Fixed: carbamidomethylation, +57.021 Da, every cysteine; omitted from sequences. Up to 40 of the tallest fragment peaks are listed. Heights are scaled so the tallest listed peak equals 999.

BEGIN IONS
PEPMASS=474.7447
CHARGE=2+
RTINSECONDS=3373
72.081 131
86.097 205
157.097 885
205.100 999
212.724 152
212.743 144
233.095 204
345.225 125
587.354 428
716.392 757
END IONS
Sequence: MTVELAER
Confidence: 0.60
Runners-up: something else (confidence 0.40)
Peak labels: 716.392 (y6); 233.095 (b2); 205.100 (a2); 72.081 (immonium V); 86.097 (immonium L/I)

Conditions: Sampled organism(s): Microbacterium sp. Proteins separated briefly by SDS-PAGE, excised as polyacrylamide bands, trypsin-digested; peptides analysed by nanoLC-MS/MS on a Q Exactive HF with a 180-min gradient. Sample conditions: strain: Viu2A. Proteolysis: trypsin. Analysis was carried out on Q Exactive HF.